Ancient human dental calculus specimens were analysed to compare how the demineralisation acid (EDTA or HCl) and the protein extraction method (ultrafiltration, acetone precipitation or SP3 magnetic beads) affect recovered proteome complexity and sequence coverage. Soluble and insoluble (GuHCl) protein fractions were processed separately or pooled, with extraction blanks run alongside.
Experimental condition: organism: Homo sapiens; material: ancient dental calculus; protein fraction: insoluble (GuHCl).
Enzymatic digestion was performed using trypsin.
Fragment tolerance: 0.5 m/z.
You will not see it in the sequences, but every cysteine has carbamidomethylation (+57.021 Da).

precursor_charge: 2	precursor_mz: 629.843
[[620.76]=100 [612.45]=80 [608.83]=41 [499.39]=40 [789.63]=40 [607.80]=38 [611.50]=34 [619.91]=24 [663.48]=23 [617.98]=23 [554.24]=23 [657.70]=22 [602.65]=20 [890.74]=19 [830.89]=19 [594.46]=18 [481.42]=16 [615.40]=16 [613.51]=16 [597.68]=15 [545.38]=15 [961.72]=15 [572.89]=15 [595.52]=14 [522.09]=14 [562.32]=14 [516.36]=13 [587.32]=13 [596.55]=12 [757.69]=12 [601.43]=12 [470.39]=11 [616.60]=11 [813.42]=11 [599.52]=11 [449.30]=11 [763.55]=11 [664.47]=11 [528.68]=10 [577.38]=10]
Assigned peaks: 789.63 is y7; 890.74 is y8; 961.72 is y9; 481.42 is y9 2+; 470.39 is b5; 813.42 is b8; 620.76 is parent-H2O 2+
Likeliest peptide: TPVATPVFDGVR, probability 90%
Molecular formula: C57H91N15O17 | Calculated mass: 1257.6717 Da | Bonds covered: 4 of 11